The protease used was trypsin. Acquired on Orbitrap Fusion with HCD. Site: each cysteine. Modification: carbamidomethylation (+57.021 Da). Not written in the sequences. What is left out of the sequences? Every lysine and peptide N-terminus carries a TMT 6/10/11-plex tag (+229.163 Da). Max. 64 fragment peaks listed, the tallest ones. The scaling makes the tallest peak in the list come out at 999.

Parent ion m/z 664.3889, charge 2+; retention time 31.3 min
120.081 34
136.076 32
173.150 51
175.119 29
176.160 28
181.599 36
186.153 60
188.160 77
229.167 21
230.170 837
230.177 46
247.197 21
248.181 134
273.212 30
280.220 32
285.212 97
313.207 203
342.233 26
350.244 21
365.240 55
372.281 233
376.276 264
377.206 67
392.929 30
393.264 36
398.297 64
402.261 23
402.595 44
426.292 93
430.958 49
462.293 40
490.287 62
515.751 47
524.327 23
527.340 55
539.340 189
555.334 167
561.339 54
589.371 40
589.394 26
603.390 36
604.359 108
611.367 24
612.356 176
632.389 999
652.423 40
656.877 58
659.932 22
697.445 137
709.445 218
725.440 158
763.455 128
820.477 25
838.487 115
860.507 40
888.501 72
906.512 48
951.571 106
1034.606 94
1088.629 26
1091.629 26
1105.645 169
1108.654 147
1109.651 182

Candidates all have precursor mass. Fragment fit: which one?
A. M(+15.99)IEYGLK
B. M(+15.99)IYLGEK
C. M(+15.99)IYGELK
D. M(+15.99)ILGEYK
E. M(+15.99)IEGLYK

Answer: E (M(+15.99)IEGLYK). Matched b and y ions: 6 for A, 5 for B, 5 for C, 6 for D and 8 for E.

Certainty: firm
Ion assignments: p-CH4SO++ (632.39), whole tag (230.17), y1+ (376.28), y4+ (709.45), y2+ (539.34), b4-CH4SO+ (612.36), b3-CH4SO+ (555.33), b5-CH4SO+ (725.44), y5+ (838.49), y6+ (951.57), b2-CH4SO+ (426.29), b6-CH4SO+ (888.50), b1+ (377.21), b2+ (490.29), a2+ (462.29), y3+ (652.42), imm(Y) (136.08), y5-H2O+ (820.48)